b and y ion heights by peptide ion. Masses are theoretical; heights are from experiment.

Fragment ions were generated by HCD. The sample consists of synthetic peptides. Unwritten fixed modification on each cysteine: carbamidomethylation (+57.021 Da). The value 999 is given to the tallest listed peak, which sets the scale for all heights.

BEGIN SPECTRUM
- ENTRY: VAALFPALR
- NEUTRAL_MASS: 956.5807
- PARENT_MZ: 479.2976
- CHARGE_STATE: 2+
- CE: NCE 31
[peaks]
[171.113,669] (b2)
[175.119,140] (y1)
[228.650,60] (y4++)
[242.150,569] (b3)
[288.203,30] (y2)
[302.184,70] (y5++)
[355.234,60] (b4)
[359.240,40] (y3)
[456.293,999] (y4)
[603.361,939] (y5)
[716.445,440] (y6)
[787.482,879] (y7)
[858.520,360] (y8)
END SPECTRUM

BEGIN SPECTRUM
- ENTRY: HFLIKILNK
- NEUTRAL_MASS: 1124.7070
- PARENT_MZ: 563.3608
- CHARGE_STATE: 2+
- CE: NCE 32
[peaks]
[147.113,230] (y1)
[261.156,420] (y2)
[285.135,999] (b2)
[374.240,220] (y3)
[376.745,50] (b6++)
[398.219,230] (b3)
[433.287,40] (b7++)
[487.324,150] (y4)
[490.308,30] (b8++)
[494.831,120] (y8++)
[511.303,230] (b4)
[615.419,260] (y5)
[639.398,90] (b5)
[728.503,260] (y6)
[752.482,110] (b6)
[841.587,539] (y7)
[979.609,40] (b8)
[988.655,310] (y8)
END SPECTRUM

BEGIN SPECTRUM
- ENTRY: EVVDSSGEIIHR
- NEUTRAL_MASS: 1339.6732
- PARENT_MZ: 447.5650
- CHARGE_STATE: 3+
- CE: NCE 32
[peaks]
[175.119,669] (y1)
[229.118,200] (b2)
[269.677,50] (y4++)
[312.178,619] (y2)
[334.198,40] (y5++)
[362.709,230] (y6++)
[406.225,440] (y7++)
[425.262,839] (y3)
[449.741,470] (y8++)
[507.254,519] (y9++)
[538.346,759] (y4)
[556.788,140] (y10++)
[667.389,300] (y5)
[724.410,999] (y6)
[811.442,649] (y7)
[898.474,470] (y8)
[1013.501,340] (y9)
END SPECTRUM

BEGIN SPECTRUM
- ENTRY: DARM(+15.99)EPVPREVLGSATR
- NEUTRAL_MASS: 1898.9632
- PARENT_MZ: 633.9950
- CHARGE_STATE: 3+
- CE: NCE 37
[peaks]
[175.119,354] (y1)
[187.071,63] (b2)
[276.167,13] (y2)
[310.129,38] (b5++)
[343.172,76] (b3)
[347.204,13] (y3)
[358.655,25] (b6++)
[434.236,25] (y4)
[491.257,215] (y5)
[494.780,25] (y9++)
[543.307,190] (y10++)
[592.841,25] (y11++)
[599.288,13] (b10++)
[604.341,177] (y6)
[619.250,114] (b5)
[641.367,999] (y12++)
[703.410,114] (y7)
[705.889,126] (y13++)
[733.875,51] (b13++)
[777.391,25] (b14++)
[779.406,38] (y14++)
[812.909,25] (b15++)
[815.372,63] (b7)
[832.452,126] (y8)
[857.457,13] (y15++)
END SPECTRUM

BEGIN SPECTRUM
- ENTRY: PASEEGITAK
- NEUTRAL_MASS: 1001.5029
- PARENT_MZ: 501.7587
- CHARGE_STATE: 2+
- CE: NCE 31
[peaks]
[147.113,200] (y1)
[169.097,619] (b2)
[218.150,120] (y2)
[256.129,100] (b3)
[319.198,240] (y3)
[385.172,40] (b4)
[417.714,20] (y8++)
[453.232,20] (y9++)
[489.303,150] (y5)
[514.214,50] (b5)
[571.236,50] (b6)
[618.346,140] (y6)
[684.320,40] (b7)
[747.388,140] (y7)
[785.368,30] (b8)
[834.420,999] (y8)
[905.457,719] (y9)
END SPECTRUM

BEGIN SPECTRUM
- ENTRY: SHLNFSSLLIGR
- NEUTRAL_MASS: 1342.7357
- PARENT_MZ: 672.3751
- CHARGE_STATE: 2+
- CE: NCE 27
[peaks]
[225.098,999] (b2)
[232.140,114] (y2)
[338.182,454] (b3)
[345.224,68] (y3)
[452.225,136] (b4)
[458.309,45] (y4)
[571.393,23] (y5)
[599.294,114] (b5)
[628.859,159] (y11++)
[658.425,68] (y6)
[686.326,23] (b6)
[745.457,227] (y7)
[886.442,23] (b8)
[892.525,182] (y8)
[999.526,45] (b9)
[1006.568,545] (y9)
[1112.610,23] (b10)
[1119.652,590] (y10)
END SPECTRUM

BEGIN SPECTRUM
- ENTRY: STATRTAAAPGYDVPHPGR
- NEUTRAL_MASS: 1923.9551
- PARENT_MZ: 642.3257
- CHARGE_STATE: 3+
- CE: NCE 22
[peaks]
[282.156,450] (y5++)
[329.193,250] (y3)
[331.690,270] (y6++)
[380.701,60] (b8++)
[416.220,90] (b9++)
[470.735,70] (y8++)
[493.257,80] (b11++)
[547.773,809] (y10++)
[563.305,959] (y5)
[574.788,110] (b12++)
[583.291,80] (y11++)
[632.302,440] (b13++)
[681.836,340] (b14++)
[760.395,150] (b8)
[777.400,210] (y7)
[798.892,270] (b16++)
[831.432,999] (b9)
[868.945,60] (y17++)
[985.506,110] (b11)
[997.485,110] (y9)
[1094.538,90] (y10)
[1263.596,200] (b13)
[1362.665,200] (b14)
END SPECTRUM